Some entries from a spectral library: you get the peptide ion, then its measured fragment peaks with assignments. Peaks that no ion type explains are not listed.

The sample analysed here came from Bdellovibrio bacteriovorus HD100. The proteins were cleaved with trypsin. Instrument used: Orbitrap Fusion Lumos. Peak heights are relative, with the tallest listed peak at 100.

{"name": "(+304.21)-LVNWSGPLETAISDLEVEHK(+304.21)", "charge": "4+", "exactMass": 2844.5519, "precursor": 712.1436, "mass": [159.091, 183.149, 211.144, 294.693, 302.134, 340.186, 418.296, 451.320, 517.365, 529.809, 587.324, 588.378, 630.841, 631.407, 687.382, 699.408, 717.420, 722.901, 773.423, 789.495, 816.487, 817.494, 828.945, 837.944, 838.446, 894.486, 904.521, 943.529, 945.529, 961.538, 1260.674], "y": [35.1, 28.2, 14.3, 19.1, 11.5, 16.5, 32.3, 51.8, 53.6, 28.1, 13.6, 51.2, 37.4, 100.0, 24.4, 18.3, 40.2, 21.9, 40.6, 13.6, 34.2, 36.8, 12.5, 19.1, 23.7, 13.3, 34.6, 20.0, 26.4, 46.3, 23.3], "label": ["imm W", "internal PL-CO", "internal PL", "y2²⁺", "internal ETA", "internal PLE", "b1", "y1", "b2", "y6²⁺", "y7²⁺", "y2", "y8²⁺", "b3", "y9²⁺", "y3-H2O", "y3", "y10²⁺", "y11²⁺", "a4", "y4", "b4", "y12-H2O²⁺", "y12²⁺", "y12²⁺ 13C", "y13²⁺", "b5", "b6-H2O", "y5", "b6", "y8"]}
Posterior probability: 99%

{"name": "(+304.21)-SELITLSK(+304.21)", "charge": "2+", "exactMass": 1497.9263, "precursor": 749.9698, "mass": [305.214, 392.247, 451.320, 493.294, 521.288, 538.351, 606.378, 634.373, 651.436, 719.461, 740.958, 747.457, 752.482, 830.495, 848.504, 865.570, 943.579, 961.587, 978.652, 1048.615, 1107.697], "y": [26.9, 21.0, 63.1, 8.8, 51.7, 63.9, 12.5, 100.0, 38.2, 8.9, 11.4, 74.0, 70.2, 21.1, 50.8, 29.3, 16.2, 27.7, 15.9, 21.3, 10.6], "label": ["tag ion", "b1", "y1", "a2", "b2", "y2", "a3", "b3", "y3", "a4", "precursor-H2O²⁺", "b4", "y4", "b5-H2O", "b5", "y5", "b6-H2O", "b6", "y6", "b7", "y7"]}
Posterior probability: 99%

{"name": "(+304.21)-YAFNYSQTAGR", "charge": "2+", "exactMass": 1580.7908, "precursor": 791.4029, "mass": [303.176, 305.214, 404.223, 440.282, 468.277, 511.317, 532.282, 539.314, 619.312, 686.379, 782.385, 800.425, 879.395, 896.420, 935.490, 963.491, 1032.512, 1043.487, 1050.518, 1114.526], "y": [13.6, 33.4, 14.5, 47.6, 87.3, 10.6, 16.7, 56.7, 36.3, 36.1, 44.5, 77.2, 20.6, 36.9, 17.7, 35.6, 17.2, 46.6, 19.1, 100.0], "label": ["y3", "tag ion", "y4", "a1", "b1", "a2", "y5", "b2", "y6", "b3", "y7", "b4", "y8-NH3", "y8", "a5", "b5", "b6-H2O", "y9", "b6", "y10"]}
Posterior probability: 99%

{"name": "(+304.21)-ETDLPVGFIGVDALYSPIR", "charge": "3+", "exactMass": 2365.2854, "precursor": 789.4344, "mass": [120.080, 175.118, 254.149, 270.179, 385.255, 401.216, 472.286, 635.347, 650.329, 748.431, 763.413, 819.469, 931.542, 934.494, 959.536, 1016.558, 1033.563, 1090.583, 1163.622, 1407.763, 1408.759], "y": [17.0, 5.9, 19.8, 6.3, 10.5, 6.6, 22.9, 17.9, 42.9, 11.7, 100.0, 27.1, 5.8, 26.7, 10.2, 35.3, 10.7, 50.6, 15.1, 6.8, 9.2], "label": ["imm F", "y1", "internal PVG", "internal IGV", "y3", "internal PVGF", "y4", "y5", "b3", "y6", "b4", "y7", "a6", "y8", "b6", "b7", "y9", "y10", "b8", "y13", "y13 13C"]}
Posterior probability: 99%

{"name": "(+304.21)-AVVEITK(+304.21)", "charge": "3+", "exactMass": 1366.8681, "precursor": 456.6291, "mass": [201.124, 215.139, 229.118, 276.688, 305.214, 348.255, 376.252, 447.326, 451.320, 475.320, 546.393, 552.367, 574.388, 647.445, 665.450, 675.436, 703.431, 776.481, 794.494, 816.513], "y": [1.9, 7.2, 3.6, 6.8, 16.7, 3.7, 44.3, 9.6, 69.9, 100.0, 4.2, 95.9, 64.8, 1.9, 10.8, 11.4, 97.1, 3.8, 2.9, 3.2], "label": ["internal VE-CO", "internal IT", "internal VE", "y2²⁺", "tag ion", "a1", "b1", "a2", "y1", "b2", "a3", "y2", "b3", "y3-H2O", "y3", "a4", "b4", "y4-H2O", "y4", "b5"]}
Posterior probability: 99%